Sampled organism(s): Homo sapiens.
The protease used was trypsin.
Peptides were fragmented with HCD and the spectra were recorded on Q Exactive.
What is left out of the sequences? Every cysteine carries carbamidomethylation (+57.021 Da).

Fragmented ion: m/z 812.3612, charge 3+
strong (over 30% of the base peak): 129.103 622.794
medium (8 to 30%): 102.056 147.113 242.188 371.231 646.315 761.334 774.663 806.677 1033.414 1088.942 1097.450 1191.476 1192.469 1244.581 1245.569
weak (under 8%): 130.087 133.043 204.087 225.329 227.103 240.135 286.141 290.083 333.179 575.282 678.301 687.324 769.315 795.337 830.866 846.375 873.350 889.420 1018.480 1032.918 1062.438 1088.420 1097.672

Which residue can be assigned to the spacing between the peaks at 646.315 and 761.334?
Measured gap 115.019 versus residue mass 115.027: a match to aspartate (D).

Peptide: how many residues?
21 residues in total.

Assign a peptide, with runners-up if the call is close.
LKECEDASEEPEEKDANQGEK
ID confidence: 99%

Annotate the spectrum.
102.056 → immonium E
129.103 → y1-H2O
130.087 → y1-NH3
133.043 → immonium C(cam)
147.113 → y1
227.103 → internal EP
242.188 → b2
290.083 → internal EC
333.179 → y3
371.231 → b3
575.282 → y5
622.794 → y11²⁺
646.315 → y6
678.301 → y12-H2O²⁺
687.324 → y12²⁺
761.334 → y7
774.663 → y20³⁺
795.337 → y14²⁺
806.677 → p-NH3³⁺
830.866 → y15²⁺
846.375 → b7
889.420 → y8
1018.480 → y9
1032.918 → y18²⁺
1033.414 → y18²⁺ 13C
1062.438 → b9
1088.420 → y19-H2O²⁺
1088.942 → y19-NH3²⁺
1097.450 → y19²⁺
1191.476 → b10
1244.581 → y11